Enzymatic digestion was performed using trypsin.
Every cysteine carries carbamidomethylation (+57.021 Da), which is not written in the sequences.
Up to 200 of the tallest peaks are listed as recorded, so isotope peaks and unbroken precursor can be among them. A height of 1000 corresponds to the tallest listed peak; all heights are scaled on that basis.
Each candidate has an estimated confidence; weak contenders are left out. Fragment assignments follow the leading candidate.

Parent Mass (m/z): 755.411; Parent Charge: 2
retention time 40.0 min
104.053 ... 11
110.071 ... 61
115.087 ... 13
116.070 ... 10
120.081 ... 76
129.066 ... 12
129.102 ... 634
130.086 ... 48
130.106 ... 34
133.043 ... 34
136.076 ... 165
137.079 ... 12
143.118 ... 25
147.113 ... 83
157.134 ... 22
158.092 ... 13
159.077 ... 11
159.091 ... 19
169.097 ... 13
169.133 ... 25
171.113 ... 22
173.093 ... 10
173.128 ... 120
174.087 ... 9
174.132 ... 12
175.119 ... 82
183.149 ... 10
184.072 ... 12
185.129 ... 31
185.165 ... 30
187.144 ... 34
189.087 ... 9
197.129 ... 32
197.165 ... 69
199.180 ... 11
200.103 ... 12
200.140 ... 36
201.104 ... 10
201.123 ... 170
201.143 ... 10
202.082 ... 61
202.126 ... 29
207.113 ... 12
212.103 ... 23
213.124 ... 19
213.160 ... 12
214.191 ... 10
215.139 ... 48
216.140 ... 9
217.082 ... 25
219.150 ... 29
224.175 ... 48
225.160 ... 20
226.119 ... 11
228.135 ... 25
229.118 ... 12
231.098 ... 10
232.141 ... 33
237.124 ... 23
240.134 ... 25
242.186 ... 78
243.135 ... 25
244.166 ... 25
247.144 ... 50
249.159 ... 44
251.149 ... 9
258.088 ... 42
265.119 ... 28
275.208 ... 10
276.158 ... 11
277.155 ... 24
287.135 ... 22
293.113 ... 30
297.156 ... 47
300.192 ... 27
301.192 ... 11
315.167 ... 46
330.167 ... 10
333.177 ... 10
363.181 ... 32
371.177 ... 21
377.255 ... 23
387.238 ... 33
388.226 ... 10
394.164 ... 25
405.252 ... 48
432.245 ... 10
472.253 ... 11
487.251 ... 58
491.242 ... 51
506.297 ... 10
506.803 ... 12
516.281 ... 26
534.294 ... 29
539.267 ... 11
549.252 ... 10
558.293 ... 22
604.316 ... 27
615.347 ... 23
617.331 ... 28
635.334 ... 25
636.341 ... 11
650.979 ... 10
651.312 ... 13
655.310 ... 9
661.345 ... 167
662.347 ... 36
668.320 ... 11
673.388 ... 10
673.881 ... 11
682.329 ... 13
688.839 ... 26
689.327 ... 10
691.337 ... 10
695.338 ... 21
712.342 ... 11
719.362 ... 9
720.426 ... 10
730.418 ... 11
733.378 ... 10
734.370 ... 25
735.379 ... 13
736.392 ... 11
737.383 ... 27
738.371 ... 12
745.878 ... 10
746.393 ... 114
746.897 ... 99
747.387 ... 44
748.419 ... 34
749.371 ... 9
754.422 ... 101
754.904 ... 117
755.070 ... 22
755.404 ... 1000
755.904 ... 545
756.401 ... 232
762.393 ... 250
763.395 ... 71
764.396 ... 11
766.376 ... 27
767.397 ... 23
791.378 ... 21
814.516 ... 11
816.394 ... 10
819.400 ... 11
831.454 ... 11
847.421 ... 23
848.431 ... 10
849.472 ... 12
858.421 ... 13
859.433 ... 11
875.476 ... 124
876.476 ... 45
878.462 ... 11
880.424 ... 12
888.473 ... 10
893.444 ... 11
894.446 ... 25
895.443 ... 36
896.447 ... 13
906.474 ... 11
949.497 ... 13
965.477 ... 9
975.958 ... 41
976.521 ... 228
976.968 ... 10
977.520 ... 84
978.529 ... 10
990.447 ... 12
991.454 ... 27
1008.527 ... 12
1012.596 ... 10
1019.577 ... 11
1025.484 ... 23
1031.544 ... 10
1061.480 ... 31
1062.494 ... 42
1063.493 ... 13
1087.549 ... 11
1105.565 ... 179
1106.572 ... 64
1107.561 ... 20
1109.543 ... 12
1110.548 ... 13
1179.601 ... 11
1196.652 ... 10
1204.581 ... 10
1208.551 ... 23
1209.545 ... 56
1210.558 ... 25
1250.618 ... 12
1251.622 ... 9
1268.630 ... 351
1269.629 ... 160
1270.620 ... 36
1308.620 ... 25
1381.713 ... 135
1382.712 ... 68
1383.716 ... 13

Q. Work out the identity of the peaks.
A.
  755.404 precursor++
  755.904 precursor++ iso1
  1268.630 y11
  762.393 y7
  756.401 precursor++ iso2
  976.521 y9
  1105.565 y10
  661.345 y6
  136.076 imm Y
  1269.629 y11 iso1
  1381.713 y12
  875.476 y8
  977.520 y9 iso1
  175.119 y1
  242.186 b2
  763.395 y7 iso1
  1382.712 y12 iso1
  1106.572 y10 iso1
  491.242 y4
  224.175 b2-H2O
  405.252 b3
  215.139 int. TL
  876.476 y8 iso1
  249.159 int. LY-CO
  662.347 y6 iso1
  187.144 int. TL-CO
  748.419 b6
  387.238 b3-H2O
  232.141 y2
  197.129 int. TL-H2O
  363.181 y3
  293.113 int. YE
  534.294 b4
  617.331 b5-H2O
  265.119 int. YE-CO
  516.281 b4-H2O
  635.334 b5
  394.164 int. YET
  143.118 int. GI-CO
  277.155 int. LY
  377.255 a3
  171.113 int. GI
  225.160 b2-NH3
  1383.716 y12 iso2
  158.092 y1-NH3
  849.472 b7
  137.079 imm Y iso1
  1250.618 y11-H2O
  159.077 int. TG
  104.053 imm M
  636.341 b5 iso1
  730.418 b6-H2O
  764.396 y7 iso2
  831.454 b7-H2O
  1087.549 y10-H2O
  1019.577 b9
  978.529 y9 iso2
  506.297 a4
  231.098 int. ET
  388.226 b3-NH3
  214.191 a2
  720.426 a6
  1251.622 y11-H2O iso1

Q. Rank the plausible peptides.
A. KLYETLTGIQMGR (high)
Further peaks fit a co-eluting peptide: NSIPCIGFGPGAEAQAHAPNEK (3+, m/z 755.70): y1 147.113, b2 202.082, b3 315.167, y4 487.251, y8 894.446, y9 965.477